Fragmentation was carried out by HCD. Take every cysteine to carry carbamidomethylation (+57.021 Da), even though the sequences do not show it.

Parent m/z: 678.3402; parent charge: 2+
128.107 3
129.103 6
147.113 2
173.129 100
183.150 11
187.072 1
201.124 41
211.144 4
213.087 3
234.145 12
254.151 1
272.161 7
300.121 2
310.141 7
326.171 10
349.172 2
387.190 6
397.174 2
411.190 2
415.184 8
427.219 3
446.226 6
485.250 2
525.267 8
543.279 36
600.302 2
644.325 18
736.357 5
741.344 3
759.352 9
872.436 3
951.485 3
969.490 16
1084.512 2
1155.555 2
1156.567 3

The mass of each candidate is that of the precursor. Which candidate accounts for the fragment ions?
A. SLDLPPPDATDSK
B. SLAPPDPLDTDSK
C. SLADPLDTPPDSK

The answer is SLADPLDTPPDSK, option C.

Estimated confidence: 99%
Peak identities: 147.113: y1, 234.145: y2, 349.172: y3, 446.226: y4, 543.279: y5, 644.325: y6, 759.352: y7, 872.436: y8, 969.490: y9, 485.250: y9²⁺, 1084.512: y10, 1155.555: y11, 201.124: b2, 272.161: b3, 387.190: b4, 129.103: y1-H2O, 525.267: y5-H2O, 741.344: y7-H2O, 951.485: y9-H2O, 254.151: b3-H2O, 173.129: a2, 183.150: int PL-CO, 187.072: int AD, 211.144: int PL, 213.087: int DP, 300.121: int PDS, 310.141: int PPD, 326.171: int DPL, 397.174: int PPDS, 411.190: int DTPP, 427.219: int PLDT, 1156.567: y11 iso1